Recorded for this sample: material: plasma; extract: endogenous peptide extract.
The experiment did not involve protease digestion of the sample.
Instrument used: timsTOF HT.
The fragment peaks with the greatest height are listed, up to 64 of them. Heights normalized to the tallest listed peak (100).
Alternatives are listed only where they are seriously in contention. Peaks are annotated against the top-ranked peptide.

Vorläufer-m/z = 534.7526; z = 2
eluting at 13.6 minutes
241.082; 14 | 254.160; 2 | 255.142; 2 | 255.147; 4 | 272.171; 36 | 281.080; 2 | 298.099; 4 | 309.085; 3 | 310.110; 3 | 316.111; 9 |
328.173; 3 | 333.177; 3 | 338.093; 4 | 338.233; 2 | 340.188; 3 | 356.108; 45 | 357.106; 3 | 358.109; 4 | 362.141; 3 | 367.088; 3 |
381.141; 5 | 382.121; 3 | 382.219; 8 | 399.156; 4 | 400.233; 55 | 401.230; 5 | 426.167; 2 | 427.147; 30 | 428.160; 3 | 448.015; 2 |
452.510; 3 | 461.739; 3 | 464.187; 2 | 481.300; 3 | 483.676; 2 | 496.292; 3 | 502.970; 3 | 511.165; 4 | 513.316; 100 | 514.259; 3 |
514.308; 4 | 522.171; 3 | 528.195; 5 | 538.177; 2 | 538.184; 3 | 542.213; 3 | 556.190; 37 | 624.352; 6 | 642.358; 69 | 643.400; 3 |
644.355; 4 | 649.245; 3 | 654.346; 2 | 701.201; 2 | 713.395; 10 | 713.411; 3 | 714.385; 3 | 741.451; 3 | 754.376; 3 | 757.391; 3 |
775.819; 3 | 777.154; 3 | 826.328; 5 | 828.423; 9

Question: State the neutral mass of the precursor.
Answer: 1067.491 Da = 2 × (m/z − 1.00728).

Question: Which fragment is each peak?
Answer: 272.171 [y2] | 400.233 [y3] | 513.316 [y4] | 642.358 [y5] | 713.395 [y6] | 828.423 [y7] | 241.082 [b2] | 356.108 [b3] | 427.147 [b4] | 556.190 [b5] | 254.160 [y2-H2O] | 255.147 [y2-NH3] | 382.219 [y3-H2O] | 496.292 [y4-NH3] | 624.352 [y5-H2O] | 538.177 [b5-H2O] | 528.195 [a5]

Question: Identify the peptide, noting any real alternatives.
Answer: [Gln->pyro-Glu]-QEDAELQPR (99%)

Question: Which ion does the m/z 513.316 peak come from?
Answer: The m/z 513.316 peak is y4, meaning the last 4 residues (LQPR), charge 1+.